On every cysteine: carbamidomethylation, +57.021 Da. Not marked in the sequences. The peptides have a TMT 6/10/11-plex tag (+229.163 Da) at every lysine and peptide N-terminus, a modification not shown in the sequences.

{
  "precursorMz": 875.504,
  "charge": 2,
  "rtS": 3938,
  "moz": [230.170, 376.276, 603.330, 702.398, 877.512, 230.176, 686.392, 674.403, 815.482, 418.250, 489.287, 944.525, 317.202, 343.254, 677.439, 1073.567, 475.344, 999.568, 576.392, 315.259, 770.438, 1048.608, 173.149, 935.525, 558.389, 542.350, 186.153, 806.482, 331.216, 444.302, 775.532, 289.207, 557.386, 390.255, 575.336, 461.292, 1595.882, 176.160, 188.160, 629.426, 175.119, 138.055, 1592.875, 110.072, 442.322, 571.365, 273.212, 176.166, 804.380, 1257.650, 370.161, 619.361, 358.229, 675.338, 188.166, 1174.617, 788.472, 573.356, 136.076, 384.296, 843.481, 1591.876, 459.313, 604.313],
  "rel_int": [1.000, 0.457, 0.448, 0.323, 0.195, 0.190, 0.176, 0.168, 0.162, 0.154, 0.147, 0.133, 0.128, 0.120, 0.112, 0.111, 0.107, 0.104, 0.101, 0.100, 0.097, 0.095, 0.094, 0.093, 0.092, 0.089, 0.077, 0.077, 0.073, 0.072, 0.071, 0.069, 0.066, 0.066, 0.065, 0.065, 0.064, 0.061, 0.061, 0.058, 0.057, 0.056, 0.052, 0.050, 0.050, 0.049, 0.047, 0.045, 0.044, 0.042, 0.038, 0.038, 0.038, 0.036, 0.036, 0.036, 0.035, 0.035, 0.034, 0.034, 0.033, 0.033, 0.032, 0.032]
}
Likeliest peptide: STANVLEETTVK
Estimated confidence: very strong
Close rivals: n/a
PTMs: only the fixed ones
Calculated mass: 1748.9926 Da
From protein: Remodeling and spacing factor 1 (RSF1, Q96T23)
Residues: 266-277
Measured neutral mass: 1748.993 Da
Peak labels: 376.28 -> y1 +K, 475.34 -> y2 +V, 576.39 -> y3 +T, 677.44 -> y4 +T, 806.48 -> y5 +E, 935.53 -> y6 +E, 1048.61 -> y7 +L, 317.20 -> b1 +S, 418.25 -> b2 +T, 489.29 -> b3 +A, 603.33 -> b4 +N, 702.40 -> b5 +V, 815.48 -> b6 +L, 944.53 -> b7 +E, 1073.57 -> b8 +E, 1174.62 -> b9 +T, 788.47 -> y5-H2O, 1257.65 -> b10-H2O, 289.21 -> a1, 390.26 -> a2, 461.29 -> a3, 575.34 -> a4, 674.40 -> a5, 230.17 -> whole tag

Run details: Source organism: Homo sapiens. Sample details: run type: fraction series; material: cells; fraction: 3. For digestion, trypsin was used. The mass spectrometer used was Q Exactive HF, with HCD as the fragmentation method.